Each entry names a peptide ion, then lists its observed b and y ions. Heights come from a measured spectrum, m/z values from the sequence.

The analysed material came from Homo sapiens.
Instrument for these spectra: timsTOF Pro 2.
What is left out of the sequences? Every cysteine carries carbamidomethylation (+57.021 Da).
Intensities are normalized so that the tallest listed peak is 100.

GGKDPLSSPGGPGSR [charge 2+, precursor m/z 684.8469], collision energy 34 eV
262.151 / 100 y2
358.172 / 81 b4
416.225 / 81 y4
1011.522 / 62 y11
568.309 / 56 b6
627.321 / 52 y7
801.385 / 52 y9
655.341 / 40 b7

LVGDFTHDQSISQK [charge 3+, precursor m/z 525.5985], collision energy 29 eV
471.736 / 100 y8²⁺
522.259 / 98 y9²⁺
942.464 / 98 y8
362.203 / 96 y3
681.818 / 76 y12²⁺
550.754 / 69 b10²⁺
653.307 / 69 y11²⁺
1043.512 / 68 y9
385.208 / 50 b4
805.405 / 46 y7
1190.580 / 46 y10
270.181 / 41 b3
595.794 / 36 y10²⁺
731.352 / 35 y13²⁺
690.378 / 24 y6
562.320 / 10 y5

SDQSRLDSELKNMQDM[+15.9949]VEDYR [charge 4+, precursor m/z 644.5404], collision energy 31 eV
722.813 / 100 y11²⁺
1259.623 / 75 b11
582.252 / 72 y4
687.336 / 72 b12²⁺
802.369 / 72 b7
453.209 / 65 y3
874.399 / 57 b15²⁺
1018.444 / 56 b9
630.315 / 51 b11²⁺
943.383 / 47 y7
687.342 / 41 b6
1131.528 / 41 b10
681.320 / 37 y5
944.906 / 35 y15²⁺
338.182 / 32 y2
574.258 / 28 b5
889.401 / 13 b8

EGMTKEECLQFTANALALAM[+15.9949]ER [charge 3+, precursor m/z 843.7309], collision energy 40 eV
318.112 / 100 b3
635.318 / 84 y5
1004.519 / 83 y9
706.355 / 82 y6
912.419 / 71 b16²⁺
419.159 / 65 b4
603.760 / 64 b10²⁺
947.937 / 64 b17²⁺
547.254 / 62 b5
819.439 / 58 y7
965.370 / 57 b8
855.877 / 54 b15²⁺
522.234 / 53 y4
1075.556 / 47 y10
890.476 / 45 y8
451.197 / 38 y3
1176.604 / 33 y11
805.340 / 32 b7
677.294 / 22 b11²⁺
1078.454 / 22 b9
483.189 / 21 b8²⁺
676.297 / 20 b6
763.337 / 20 b13²⁺
1206.513 / 13 b10
539.731 / 12 b9²⁺
1106.541 / 11 y19²⁺
1323.673 / 11 y12
1353.581 / 10 b11
1525.666 / 10 b13

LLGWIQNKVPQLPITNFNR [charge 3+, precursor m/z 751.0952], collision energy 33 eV
431.233 / 100 y7²⁺
477.282 / 97 b8²⁺
713.912 / 74 y12²⁺
600.330 / 74 y10²⁺
861.458 / 65 y7
284.197 / 64 b3
834.963 / 64 y14²⁺
744.440 / 63 b13²⁺
639.372 / 58 b11²⁺
770.933 / 55 y13²⁺
974.542 / 53 y8
851.506 / 46 b15²⁺
470.276 / 46 b4
891.505 / 43 y15²⁺
526.816 / 42 b9²⁺
649.864 / 42 y11²⁺
1013.055 / 42 y17²⁺
487.775 / 41 y8²⁺
1277.736 / 38 b11
764.405 / 36 y6
953.557 / 35 b8
651.321 / 33 y5
695.914 / 30 b12²⁺
825.462 / 25 b7
1102.600 / 22 y9
1052.625 / 19 b9
1390.821 / 19 b12
1298.722 / 18 y11
575.343 / 17 b10²⁺
711.419 / 17 b6
583.360 / 11 b5
550.273 / 9 y4
1199.653 / 8 y10

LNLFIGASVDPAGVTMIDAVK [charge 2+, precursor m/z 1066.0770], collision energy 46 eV
341.218 / 100 b3
658.392 / 68 b6
1101.597 / 45 y11
729.429 / 30 b7
1354.737 / 26 b14
1030.557 / 22 b10
933.507 / 21 y9
1216.624 / 20 y12
816.461 / 18 b8
488.287 / 11 b4
1315.693 / 8 y13
1402.725 / 8 y14

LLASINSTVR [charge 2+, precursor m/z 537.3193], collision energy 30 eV
776.426 / 100 y7
847.463 / 100 y8
375.235 / 66 y3
385.245 / 47 b4
689.394 / 41 y6
498.329 / 34 b5
227.175 / 18 b2
960.547 / 18 y9
298.213 / 18 b3
462.267 / 15 y4
576.310 / 9 y5

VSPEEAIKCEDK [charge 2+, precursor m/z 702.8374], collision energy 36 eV
551.213 / 100 y4
854.462 / 89 b8
1143.535 / 89 b10
792.392 / 44 y6
992.472 / 37 y8

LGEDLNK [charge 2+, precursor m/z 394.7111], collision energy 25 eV
675.331 / 100 y6
374.240 / 97 y3
489.267 / 87 y4
261.156 / 64 y2
618.309 / 31 y5

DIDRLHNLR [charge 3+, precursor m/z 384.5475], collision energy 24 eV
462.262 / 100 y7²⁺
539.305 / 96 y4
652.389 / 88 y5
402.246 / 65 y3
404.749 / 63 y6²⁺
518.804 / 49 y8²⁺
500.246 / 40 b4
489.262 / 23 b8²⁺
288.203 / 19 y2
613.330 / 18 b5

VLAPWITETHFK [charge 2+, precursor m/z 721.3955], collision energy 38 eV
532.288 / 100 y4
762.378 / 90 y6
875.462 / 76 y7
1061.542 / 69 y8
1158.594 / 62 y9
661.330 / 57 y5
431.240 / 51 y3
284.197 / 44 b3
567.329 / 26 b5
1229.631 / 21 y10
381.250 / 11 b4

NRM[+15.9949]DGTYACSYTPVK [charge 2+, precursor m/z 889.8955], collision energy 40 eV
1436.557 / 100 b12
854.346 / 82 b7
343.234 / 81 y3
1085.414 / 68 b9
246.181 / 63 y2
607.345 / 57 y5
418.187 / 56 b3
444.282 / 47 y4
691.283 / 39 b6
854.408 / 37 y7
533.214 / 36 b4
925.445 / 26 y8
1335.509 / 26 b11
694.377 / 12 y6
925.383 / 12 b8
1172.446 / 12 b10
1246.577 / 11 y11
1632.678 / 11 b14